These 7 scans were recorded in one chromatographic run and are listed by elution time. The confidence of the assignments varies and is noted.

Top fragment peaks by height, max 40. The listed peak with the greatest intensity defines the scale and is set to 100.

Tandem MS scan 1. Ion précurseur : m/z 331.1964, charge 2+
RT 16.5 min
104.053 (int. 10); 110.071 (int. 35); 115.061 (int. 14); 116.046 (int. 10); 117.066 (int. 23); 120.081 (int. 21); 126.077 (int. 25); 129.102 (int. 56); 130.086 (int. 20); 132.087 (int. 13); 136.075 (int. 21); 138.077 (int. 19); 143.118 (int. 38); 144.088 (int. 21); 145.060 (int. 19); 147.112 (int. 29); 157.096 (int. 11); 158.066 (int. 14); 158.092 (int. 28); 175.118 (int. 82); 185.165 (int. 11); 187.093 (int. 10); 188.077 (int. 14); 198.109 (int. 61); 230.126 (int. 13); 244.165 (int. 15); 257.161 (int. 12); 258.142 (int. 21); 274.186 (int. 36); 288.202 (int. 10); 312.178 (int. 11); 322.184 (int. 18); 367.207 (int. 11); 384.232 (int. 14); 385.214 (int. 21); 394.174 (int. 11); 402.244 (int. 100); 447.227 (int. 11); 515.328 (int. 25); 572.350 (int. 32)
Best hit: LGSGAVR with an M+2 precursor
Probability: 45%
Alternative assignments: SGGLGLR with an M+2 precursor (15%); LGSGGLR with an M+2 precursor (5%)
Matched peaks for the first candidate: 175.118 (y1); 274.186 (y2); 402.244 (y4); 258.142 (b3); 158.092 (y1-NH3); 257.161 (y2-NH3); 384.232 (y4-H2O); 385.214 (y4-NH3); 143.118 (a2)

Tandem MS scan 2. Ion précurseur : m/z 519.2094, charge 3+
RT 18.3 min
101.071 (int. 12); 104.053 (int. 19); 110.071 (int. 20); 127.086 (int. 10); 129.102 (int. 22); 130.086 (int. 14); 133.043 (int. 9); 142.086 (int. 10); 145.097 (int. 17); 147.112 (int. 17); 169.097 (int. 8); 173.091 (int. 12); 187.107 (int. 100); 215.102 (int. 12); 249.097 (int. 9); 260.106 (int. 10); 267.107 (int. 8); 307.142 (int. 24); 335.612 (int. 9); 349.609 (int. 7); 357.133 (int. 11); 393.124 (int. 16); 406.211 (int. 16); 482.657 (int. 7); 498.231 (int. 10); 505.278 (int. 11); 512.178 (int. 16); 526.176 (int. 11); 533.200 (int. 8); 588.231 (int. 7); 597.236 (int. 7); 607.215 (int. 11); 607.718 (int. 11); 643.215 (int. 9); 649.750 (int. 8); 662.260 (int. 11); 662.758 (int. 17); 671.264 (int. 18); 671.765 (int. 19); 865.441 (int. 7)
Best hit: DVMQGTDEHVVC[+57.0215]K plus a calcium ion in place of two protons (+37.947 Da), site not determined
Probability: 40%
Matched peaks: 147.112 (y1); 307.142 (y2); 406.211 (y3); 505.278 (y4); 671.264 (y11++); 215.102 (b2); 526.176 (b9++); 129.102 (y1-H2O); 130.086 (y1-NH3); 533.200 (y9-NH3++); 597.236 (y10-NH3++); 662.260 (y11-H2O++); 187.107 (a2); 249.097 (EH-H2O internal); 260.106 (MQ internal); 267.107 (EH internal); 101.071 (immonium Q); 104.053 (immonium M); 110.071 (immonium H); 133.043 (immonium C(cam)); 662.758 (y11-H2O++ M+1); 671.765 (y11++ M+1)

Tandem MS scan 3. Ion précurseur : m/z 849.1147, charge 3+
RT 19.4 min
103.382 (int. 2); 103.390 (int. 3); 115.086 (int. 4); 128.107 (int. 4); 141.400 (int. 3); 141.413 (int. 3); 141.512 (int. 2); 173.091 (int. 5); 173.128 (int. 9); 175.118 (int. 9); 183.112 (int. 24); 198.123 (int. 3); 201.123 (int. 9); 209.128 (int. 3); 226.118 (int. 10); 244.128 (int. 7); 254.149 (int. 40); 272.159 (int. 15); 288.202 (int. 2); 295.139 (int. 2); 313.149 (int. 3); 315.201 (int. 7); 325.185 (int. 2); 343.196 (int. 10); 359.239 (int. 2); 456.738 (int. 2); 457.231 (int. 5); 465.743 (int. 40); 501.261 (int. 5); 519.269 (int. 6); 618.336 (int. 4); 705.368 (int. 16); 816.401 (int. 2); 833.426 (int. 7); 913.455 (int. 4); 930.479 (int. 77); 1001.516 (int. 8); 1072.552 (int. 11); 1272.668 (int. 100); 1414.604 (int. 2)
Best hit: unknown

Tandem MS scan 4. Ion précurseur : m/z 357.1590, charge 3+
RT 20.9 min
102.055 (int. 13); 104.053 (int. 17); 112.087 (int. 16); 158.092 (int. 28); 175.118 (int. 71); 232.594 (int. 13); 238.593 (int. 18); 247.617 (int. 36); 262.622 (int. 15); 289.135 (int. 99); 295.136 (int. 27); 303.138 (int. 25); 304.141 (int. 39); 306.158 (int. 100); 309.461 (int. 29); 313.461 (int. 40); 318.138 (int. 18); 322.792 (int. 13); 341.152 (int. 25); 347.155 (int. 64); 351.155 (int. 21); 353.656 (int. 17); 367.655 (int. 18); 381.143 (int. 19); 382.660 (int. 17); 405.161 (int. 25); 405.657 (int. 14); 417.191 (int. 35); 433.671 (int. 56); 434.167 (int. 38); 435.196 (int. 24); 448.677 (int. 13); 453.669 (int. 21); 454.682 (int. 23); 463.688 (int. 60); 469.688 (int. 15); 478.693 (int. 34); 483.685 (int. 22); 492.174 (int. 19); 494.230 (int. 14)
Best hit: LSPLGEEMR + a calcium ion in place of two protons (+37.947 Da) (site open)
Probability: 90%
Protein match: Apolipoprotein A-I (APOA1, P02647)
Position in protein: 165-173
Matched peaks: 175.118 (y1); 306.158 (y2); 435.196 (y3); 478.693 (y8++); 158.092 (y1-NH3); 289.135 (y2-NH3); 417.191 (y3-H2O); 469.688 (y8-H2O++); 351.155 (parent-H2O+++); 102.055 (immonium E); 104.053 (immonium M); 112.087 (immonium R-NH3)

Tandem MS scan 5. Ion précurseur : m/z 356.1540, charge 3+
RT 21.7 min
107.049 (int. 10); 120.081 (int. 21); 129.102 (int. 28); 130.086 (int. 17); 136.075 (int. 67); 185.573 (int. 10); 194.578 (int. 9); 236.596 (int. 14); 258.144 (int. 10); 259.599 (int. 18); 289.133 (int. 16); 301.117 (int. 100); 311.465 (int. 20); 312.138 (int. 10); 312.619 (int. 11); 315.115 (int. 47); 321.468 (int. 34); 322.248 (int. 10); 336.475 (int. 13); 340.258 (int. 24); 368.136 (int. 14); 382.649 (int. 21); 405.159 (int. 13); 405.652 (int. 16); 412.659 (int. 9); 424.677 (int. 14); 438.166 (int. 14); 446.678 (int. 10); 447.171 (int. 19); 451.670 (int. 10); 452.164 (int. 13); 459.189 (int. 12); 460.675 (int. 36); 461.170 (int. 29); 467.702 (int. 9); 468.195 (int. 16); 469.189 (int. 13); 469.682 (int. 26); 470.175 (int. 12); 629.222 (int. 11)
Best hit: no confident match

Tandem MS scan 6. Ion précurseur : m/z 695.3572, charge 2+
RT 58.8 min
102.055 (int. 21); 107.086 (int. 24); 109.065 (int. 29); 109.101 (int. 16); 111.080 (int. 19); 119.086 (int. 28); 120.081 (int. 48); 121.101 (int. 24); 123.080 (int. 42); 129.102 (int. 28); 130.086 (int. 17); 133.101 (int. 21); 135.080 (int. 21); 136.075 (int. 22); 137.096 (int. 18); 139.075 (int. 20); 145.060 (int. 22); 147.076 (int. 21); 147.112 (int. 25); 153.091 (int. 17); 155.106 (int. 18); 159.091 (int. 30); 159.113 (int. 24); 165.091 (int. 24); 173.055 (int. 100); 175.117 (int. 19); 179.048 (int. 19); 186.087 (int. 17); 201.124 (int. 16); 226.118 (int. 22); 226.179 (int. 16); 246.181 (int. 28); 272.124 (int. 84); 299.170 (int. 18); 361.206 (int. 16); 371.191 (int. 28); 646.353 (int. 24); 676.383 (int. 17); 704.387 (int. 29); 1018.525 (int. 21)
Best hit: no confident match

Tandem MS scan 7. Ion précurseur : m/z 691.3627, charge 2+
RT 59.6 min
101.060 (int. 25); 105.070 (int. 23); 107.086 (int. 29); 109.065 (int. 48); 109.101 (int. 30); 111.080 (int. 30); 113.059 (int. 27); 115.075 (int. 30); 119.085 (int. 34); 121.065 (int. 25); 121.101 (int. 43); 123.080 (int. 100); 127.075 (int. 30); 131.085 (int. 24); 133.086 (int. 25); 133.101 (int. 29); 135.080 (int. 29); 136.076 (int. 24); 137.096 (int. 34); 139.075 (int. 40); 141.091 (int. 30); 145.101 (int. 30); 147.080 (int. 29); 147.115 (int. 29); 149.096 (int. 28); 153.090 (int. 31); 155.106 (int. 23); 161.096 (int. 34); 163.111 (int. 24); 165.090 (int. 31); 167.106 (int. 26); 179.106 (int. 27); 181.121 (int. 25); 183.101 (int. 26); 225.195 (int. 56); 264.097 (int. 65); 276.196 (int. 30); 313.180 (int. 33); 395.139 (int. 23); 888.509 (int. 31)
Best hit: unidentified

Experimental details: Species in the dataset: Mycobacterium tuberculosis and Homo sapiens. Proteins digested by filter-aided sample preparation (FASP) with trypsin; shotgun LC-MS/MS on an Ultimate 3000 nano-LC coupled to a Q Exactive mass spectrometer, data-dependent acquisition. Digestion was done with trypsin. Instrument and fragmentation method: Q Exactive, HCD.